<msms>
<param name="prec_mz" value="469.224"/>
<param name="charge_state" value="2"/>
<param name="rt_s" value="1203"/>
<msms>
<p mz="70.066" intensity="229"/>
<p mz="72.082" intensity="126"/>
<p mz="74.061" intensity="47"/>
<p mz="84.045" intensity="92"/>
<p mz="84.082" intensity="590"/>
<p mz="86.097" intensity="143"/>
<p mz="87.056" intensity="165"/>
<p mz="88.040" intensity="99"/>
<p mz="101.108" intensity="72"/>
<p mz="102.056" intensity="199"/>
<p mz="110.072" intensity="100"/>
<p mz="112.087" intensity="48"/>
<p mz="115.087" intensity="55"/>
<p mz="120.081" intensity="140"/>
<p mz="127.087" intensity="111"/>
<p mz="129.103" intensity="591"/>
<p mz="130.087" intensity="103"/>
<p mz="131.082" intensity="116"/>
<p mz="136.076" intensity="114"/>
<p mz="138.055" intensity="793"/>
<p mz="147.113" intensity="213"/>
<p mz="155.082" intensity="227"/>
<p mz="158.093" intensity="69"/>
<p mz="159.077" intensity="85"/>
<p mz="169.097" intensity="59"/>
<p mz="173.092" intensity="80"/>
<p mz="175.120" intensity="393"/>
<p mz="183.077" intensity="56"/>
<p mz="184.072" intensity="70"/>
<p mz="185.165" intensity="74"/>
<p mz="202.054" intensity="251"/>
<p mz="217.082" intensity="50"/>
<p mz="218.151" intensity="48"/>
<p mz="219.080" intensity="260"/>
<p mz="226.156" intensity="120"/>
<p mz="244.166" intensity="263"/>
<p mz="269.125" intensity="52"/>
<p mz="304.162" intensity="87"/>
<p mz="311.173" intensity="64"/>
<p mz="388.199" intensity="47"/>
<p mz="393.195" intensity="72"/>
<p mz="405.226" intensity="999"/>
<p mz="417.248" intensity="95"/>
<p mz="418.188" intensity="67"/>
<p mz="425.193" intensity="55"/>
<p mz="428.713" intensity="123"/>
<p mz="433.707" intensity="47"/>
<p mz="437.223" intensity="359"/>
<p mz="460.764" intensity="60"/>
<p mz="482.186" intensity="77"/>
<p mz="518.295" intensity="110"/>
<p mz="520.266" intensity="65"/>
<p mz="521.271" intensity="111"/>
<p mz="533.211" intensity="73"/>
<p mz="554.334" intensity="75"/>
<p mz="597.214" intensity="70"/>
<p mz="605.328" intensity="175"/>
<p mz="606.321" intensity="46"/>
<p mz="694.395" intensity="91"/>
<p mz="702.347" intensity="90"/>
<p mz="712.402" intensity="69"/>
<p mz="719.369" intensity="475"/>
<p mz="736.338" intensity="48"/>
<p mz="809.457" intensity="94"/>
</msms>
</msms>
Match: AM[Oxidation]NSTLER - high, 99%
Modifications: oxidation on M2; Elemental formula: C36H64N12O15S; Explained intensity: 32%; Backbone bonds with an ion: 7 of 7; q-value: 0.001; From protein: Carboxyvinyl-carboxyphosphonate phosphorylmutase (Esi_0003_0046, D7FVV1); Protein's organism: Ectocarpus siliculosus
Ions assigned: imm. T 74.06 | imm. E-H2O 84.05 | imm. L/I 86.10 | imm. N 87.06 | imm. E 102.06 | imm. R-NH3 112.09 | b(2)-CH4SO 155.08 | y(1)-NH3 158.09 | y(1) 175.12 | b(2) 219.08 | b(3)-CH4SO 269.13 | y(2) 304.16 | y(3) 417.25 | y(7)-NH3++ 425.19 | y(7)++ 433.71 | p-CH4SO++ 437.22 | y(4) 518.30 | y(5) 605.33 | y(6)-NH3 702.35 | y(6) 719.37

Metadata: Biological source: Ectocarpus siliculosus. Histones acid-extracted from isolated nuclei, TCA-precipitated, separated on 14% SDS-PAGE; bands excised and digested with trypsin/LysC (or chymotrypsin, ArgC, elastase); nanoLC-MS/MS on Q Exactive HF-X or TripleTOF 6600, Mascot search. The sample: strain: Ec32; material: histones from isolated nuclei; extract: acid-extracted histones, SDS-PAGE gel band, protease digest. Enzymatic digestion was performed using trypsin. Measured on Q Exactive HF-X (HCD).